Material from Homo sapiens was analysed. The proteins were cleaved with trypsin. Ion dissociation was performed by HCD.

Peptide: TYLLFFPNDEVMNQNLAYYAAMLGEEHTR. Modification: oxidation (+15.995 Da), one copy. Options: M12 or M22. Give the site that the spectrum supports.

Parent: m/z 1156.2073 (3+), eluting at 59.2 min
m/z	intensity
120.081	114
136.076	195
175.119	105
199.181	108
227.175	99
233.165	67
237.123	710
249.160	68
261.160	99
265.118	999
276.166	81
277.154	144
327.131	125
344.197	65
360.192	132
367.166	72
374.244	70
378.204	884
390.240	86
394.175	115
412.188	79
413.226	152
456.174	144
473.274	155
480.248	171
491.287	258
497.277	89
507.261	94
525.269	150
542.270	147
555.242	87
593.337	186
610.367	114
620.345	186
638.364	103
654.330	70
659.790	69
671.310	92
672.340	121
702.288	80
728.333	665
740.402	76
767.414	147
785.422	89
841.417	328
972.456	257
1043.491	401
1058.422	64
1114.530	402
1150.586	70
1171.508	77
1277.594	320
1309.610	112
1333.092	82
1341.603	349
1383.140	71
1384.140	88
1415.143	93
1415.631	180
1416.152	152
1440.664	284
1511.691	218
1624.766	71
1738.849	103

Fits M12, not M22: y9 at 1043.491, y10 at 1114.530 and y11 at 1277.594. TYLLFFPNDEVM[Oxidation]NQNLAYYAAMLGEEHTR, with M12 as the site.

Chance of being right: 0.99
Ion assignments:
Imm-F 120.081
Imm-Y 136.076
y1 175.119
int(LL-CO) 199.181
int(LL) 227.175
int(LF-CO) 233.165
a2 237.123
int(YL-CO) 249.160
int(LF) 261.160
b2 265.118
y2 276.166
int(YL) 277.154
int(YY) 327.131
b3-H2O 360.192
int(LLF) 374.244
b3 378.204
int(YLL) 390.240
y3 413.226
int(PNDE) 456.174
b4-H2O 473.274
b4 491.287
y4 542.270
int(PNDEV) 555.242
b5-H2O 620.345
y5 671.310
y6 728.333
b6-H2O 767.414
b6 785.422
y7 841.417
y8 972.456
y9 1043.491
y10 1114.530
y11 1277.594
y23-NH3 2+ 1333.092
y23 2+ 1341.603
y24-CH4SO 2+ 1383.140
y24 2+ 1415.143
y12 1440.664
y13 1511.691
y14 1624.766